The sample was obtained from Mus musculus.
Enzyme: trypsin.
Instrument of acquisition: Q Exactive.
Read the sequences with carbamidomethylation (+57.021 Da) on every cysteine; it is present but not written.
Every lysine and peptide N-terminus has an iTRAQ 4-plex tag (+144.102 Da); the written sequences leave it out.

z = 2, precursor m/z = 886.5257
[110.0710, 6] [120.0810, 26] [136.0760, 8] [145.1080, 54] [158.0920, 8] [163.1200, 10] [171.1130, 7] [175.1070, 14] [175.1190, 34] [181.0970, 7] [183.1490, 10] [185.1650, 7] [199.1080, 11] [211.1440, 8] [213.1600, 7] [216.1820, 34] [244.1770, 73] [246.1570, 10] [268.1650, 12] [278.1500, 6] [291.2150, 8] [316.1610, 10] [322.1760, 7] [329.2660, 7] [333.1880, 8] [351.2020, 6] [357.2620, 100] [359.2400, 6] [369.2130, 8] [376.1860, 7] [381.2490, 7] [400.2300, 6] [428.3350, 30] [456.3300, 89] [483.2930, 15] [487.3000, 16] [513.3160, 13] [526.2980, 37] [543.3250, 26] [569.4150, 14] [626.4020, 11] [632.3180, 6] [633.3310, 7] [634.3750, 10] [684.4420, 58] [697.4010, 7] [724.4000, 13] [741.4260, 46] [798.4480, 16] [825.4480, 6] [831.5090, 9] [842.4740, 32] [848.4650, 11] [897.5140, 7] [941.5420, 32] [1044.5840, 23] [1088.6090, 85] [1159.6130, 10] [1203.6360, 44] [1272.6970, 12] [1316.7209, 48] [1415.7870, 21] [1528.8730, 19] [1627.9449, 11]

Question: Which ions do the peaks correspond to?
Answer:
  175.1190 y1 +R
  333.1880 y3 +GT
  543.3250 y5 +PL
  741.4260 y7 +PT
  842.4740 y8 +T
  941.5420 y9 +V
  1088.6090 y10 +F
  1203.6360 y11 +D
  1316.7209 y12 +L
  1415.7870 y13 +V
  1528.8730 y14 +L
  244.1770 b1 +V
  357.2620 b2 +L
  456.3300 b3 +V
  569.4150 b4 +L
  684.4420 b5 +D
  831.5090 b6 +F
  158.0920 y1-NH3
  316.1610 y3-NH3
  526.2980 y5-NH3
  724.4000 y7-NH3
  825.4480 y8-NH3
  216.1820 a1
  329.2660 a2
  428.3350 a3
  171.1130 internal-LG
  181.0970 internal-TP-H2O
  183.1490 internal-PL-CO
  185.1650 internal-LV-CO
  199.1080 internal-TP
  211.1440 internal-PL
  213.1600 internal-LV
  268.1650 internal-PLG
  369.2130 internal-TPLG
  376.1860 internal-LDF
  120.0810 Imm-F
  145.1080 whole tag

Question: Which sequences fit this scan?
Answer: VLVLDFVTPTPLGTR
Confidence in the match: almost certain
Close rivals: nothing close

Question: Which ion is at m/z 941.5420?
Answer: The m/z 941.5420 peak is y9, meaning the last 9 residues (VTPTPLGTR), charge 1+.

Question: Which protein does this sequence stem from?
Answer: Thioredoxin reductase 1, cytoplasmic (Txnrd1, Q9JMH6), residues 152 to 166.

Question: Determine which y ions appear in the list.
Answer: y1, y3, y5, y7, y8, y9, y10, y11, y12, y13 and y14.